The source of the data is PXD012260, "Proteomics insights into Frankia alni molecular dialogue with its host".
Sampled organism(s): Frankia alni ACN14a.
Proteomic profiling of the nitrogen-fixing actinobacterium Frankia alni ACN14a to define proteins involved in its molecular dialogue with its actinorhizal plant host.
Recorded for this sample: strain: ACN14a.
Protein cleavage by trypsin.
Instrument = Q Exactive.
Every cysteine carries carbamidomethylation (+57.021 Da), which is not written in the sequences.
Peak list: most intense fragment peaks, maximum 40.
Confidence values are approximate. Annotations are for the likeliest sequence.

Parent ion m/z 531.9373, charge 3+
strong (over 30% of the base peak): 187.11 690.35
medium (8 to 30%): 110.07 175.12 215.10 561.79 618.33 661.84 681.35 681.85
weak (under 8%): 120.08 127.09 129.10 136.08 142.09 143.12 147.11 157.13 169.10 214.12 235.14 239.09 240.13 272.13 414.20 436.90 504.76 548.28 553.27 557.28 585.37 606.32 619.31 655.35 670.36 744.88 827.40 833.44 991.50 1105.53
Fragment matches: 175.12: y1, 504.76: y8++, 561.79: y9++, 618.33: y10++, 661.84: y11++, 690.35: y12++, 215.10: b2, 272.13: b3, 557.28: y4-NH3, 670.36: y5-NH3, 991.50: y8-NH3, 1105.53: y9-NH3, 553.27: y9-NH3++, 681.35: y12-H2O++, 681.85: y12-NH3++, 187.11: a2, 136.08: immonium Y
Plausible peptides:
- DVGSLNGTYLNRER: probable
Elemental formula: C66H108N22O24
Calculated monoisotopic mass: 1592.7907 Da
Mass error: -0.4 ppm
Share of listed intensity explained: 78%
Bonds covered: 6 of 13
Species: Frankia alni